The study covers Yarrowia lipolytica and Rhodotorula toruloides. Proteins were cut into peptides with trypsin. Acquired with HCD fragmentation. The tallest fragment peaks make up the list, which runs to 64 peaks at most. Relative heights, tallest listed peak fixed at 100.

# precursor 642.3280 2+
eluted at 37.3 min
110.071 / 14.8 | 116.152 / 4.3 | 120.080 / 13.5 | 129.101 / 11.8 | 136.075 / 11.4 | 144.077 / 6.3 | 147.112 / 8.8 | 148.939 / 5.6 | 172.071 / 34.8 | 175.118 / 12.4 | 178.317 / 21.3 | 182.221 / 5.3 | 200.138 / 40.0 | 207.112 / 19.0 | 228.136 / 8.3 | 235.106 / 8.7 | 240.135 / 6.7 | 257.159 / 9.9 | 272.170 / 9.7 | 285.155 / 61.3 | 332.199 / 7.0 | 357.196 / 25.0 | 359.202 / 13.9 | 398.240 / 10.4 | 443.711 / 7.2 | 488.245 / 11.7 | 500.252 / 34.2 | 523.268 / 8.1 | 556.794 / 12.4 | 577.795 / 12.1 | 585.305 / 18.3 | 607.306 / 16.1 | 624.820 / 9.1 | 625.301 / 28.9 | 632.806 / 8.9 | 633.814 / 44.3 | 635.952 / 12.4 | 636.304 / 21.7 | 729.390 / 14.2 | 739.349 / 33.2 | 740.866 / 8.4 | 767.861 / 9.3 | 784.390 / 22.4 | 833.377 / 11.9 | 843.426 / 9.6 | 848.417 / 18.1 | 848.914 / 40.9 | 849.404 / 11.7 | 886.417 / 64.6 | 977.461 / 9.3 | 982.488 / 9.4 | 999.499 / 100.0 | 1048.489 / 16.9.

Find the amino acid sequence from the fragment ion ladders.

With a charge of 2+, the precursor at m/z 642.3280 amounts to 1282.641 Da as a neutral molecule.

The y ladder begins at 19.018 (water plus a proton) and is read from the C-terminus:
y1 175.118: +156.100 = R
y2 272.170: +97.052 = P
y3 359.202: +87.032 = S
y4 488.245: +129.043 = E
y5 625.301: +137.056 = H
y6 739.349: +114.048 = N
y7 886.417: +147.068 = F
y8 999.499: +113.082 = L/I
Difference between MH+ and the last y ion: 284.15 = tentatively Q + R, order unknown

b ions, from the N-terminus, starting at a proton (1.007):
b2 172.071: +171.064 = tentatively G + N, order unknown
b3 285.155: +113.084 = L/I
b4 398.240: +113.085 = L/I

What the steps support is <171.064>LLFNHESPR; they leave the rest open. Any L could be I.

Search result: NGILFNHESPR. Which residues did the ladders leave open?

171.064 Da is NG, whose residues add up to 171.064.
Peptide mass: 1282.642 Da (calculated).

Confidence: confident, 99%
Peak labels: 999.499 -> y8 | 886.417 -> y7 | 285.155 -> b3 | 633.814 -> precursor-NH3++ | 172.071 -> b2 | 500.252 -> y8++ | 739.349 -> y6 | 625.301 -> y5 | 585.305 -> y10++ | 110.071 -> immonium H | 359.202 -> y3 | 120.080 -> immonium F | 175.118 -> y1 | 556.794 -> y9++ | 488.245 -> y4 | 398.240 -> b4 | 257.159 -> a3 | 272.170 -> y2 | 443.711 -> y7++ | 144.077 -> a2